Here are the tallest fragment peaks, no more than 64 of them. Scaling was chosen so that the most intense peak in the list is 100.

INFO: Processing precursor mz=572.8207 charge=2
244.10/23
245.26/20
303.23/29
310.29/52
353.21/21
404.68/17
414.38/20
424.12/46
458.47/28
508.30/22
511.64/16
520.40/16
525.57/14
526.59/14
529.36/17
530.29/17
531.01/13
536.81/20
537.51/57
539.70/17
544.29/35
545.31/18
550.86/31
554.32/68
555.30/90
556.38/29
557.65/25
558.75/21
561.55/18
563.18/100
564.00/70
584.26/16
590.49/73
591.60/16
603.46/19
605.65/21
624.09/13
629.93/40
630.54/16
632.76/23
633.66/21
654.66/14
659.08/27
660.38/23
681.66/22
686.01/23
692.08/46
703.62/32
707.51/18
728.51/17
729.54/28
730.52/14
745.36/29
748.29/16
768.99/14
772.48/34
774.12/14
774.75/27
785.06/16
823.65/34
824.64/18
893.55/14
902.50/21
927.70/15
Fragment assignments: 590.49 y5; 703.62 y6 +L; 774.75 y7 +A; 902.50 y9 +GA; 555.30 b6; 353.21 b4-H2O; 537.51 b6-H2O; 893.55 b9-H2O; 556.38 b6 isotope; 591.60 y5 isotope
Assignment: ELGAALGWLSK
How sure: near certain
Other candidates: nothing close
PTMs: none | Chemical formula: C53H85N13O15 | Mass error: -1.7 ppm | Explained intensity: 22% | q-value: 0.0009 | Species: Bacteroides thetaiotaomicron | Observed mass: 1143.627 Da | Order taken from the database: E1-L2, G3-A4, G7-K11

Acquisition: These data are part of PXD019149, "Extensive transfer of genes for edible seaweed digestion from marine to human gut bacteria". Organism of origin: Bacteroides thetaiotaomicron. Recorded for this sample: strain: 3731. The proteins had been digested by trypsin. MS instrument: LTQ Orbitrap Classic | fragmentation: CID. Fragment m/z values are accurate only to about 0.5.